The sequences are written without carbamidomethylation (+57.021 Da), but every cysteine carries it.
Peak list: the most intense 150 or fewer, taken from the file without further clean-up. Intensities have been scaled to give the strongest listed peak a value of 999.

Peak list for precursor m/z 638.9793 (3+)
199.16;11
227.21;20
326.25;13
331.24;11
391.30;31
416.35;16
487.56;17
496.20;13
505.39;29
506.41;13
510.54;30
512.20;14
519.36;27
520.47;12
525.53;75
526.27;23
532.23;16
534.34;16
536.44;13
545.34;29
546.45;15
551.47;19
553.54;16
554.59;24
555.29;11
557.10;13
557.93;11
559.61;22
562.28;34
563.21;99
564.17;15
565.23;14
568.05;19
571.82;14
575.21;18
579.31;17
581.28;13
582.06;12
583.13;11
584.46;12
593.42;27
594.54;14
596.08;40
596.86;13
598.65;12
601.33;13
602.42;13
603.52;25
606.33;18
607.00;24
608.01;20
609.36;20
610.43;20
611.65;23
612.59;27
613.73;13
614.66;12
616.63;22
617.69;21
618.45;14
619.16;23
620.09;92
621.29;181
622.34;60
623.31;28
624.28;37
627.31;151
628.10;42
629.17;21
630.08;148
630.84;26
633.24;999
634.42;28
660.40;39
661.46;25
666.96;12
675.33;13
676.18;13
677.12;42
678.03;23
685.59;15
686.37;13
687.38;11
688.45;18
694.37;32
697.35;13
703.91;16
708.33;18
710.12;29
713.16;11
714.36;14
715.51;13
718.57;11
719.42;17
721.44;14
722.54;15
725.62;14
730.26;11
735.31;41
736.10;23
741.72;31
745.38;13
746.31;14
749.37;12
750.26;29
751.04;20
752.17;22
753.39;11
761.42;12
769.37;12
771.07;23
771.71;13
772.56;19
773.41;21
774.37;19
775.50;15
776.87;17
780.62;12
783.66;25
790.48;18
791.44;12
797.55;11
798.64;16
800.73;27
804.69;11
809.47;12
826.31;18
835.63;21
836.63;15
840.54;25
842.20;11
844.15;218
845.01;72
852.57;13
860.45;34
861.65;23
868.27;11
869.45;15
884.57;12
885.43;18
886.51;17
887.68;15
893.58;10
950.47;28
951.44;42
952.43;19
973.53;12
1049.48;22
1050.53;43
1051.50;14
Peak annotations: y4 (545.34), y5 (660.40), y6 (773.41), y7 (860.45), y10^2 (620.09), y14^2 (844.15), b5 (562.28), prec-H2O^3 (633.24), y7 13C (861.65)
Candidates:
* EVSMDDHKLSLDELQR | 0.99
Formula: C79H131N23O30S
Mass error: +0.4 ppm
Explained intensity: 31%

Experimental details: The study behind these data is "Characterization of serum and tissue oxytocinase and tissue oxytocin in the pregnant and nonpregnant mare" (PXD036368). Organism(s): Equus caballus. Proteolytic enzyme: trypsin. The spectra were recorded on Orbitrap Fusion. Expect fragment mass errors of up to 0.5 m/z.